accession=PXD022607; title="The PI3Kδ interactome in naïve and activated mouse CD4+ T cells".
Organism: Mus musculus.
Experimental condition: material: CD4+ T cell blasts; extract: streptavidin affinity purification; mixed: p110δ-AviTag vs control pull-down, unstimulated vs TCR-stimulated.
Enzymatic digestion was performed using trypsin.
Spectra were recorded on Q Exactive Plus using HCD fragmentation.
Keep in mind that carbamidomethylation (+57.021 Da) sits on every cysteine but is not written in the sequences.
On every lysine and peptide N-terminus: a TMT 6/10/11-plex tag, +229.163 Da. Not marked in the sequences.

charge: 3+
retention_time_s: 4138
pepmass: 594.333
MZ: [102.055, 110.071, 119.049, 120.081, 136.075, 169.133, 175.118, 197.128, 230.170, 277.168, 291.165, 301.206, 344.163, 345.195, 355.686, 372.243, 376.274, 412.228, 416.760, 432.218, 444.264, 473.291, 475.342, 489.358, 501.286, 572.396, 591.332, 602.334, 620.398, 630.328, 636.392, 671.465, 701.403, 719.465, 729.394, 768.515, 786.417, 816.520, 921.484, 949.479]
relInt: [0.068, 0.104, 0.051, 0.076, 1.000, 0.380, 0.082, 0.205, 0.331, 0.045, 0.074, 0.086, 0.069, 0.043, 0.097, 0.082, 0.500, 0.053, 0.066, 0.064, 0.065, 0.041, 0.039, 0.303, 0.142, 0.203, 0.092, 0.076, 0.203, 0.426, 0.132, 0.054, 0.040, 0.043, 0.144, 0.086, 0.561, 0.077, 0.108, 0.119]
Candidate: AAEEVGYPVM(ox)IK, 99%
Elemental formula: C75[13C]8H135N15[15N]2O23S
Calculated mass: 1779.9847 Da
Share of listed intensity explained: 81%
Backbone bonds with an ion: 10 of 11
Precursor neutral mass: 1779.977 Da
Order taken from the database: P8-V9
Annotated peaks:
mz,ion
102.055,imm(E)
136.075,imm(Y)
169.133,internal PV-CO
197.128,internal PV
230.170,tag ion
301.206,b_1
344.163,internal PVM(ox)
372.243,b_2
376.274,y_1
416.760,y_5^2+
473.291,a_3
489.358,y_2
501.286,b_3
572.396,y_3-CH4SO
602.334,a_4
630.328,b_4
636.392,y_3
671.465,y_4-CH4SO
701.403,a_5
729.394,b_5
768.515,y_5-CH4SO
786.417,b_6
921.484,a_7
949.479,b_7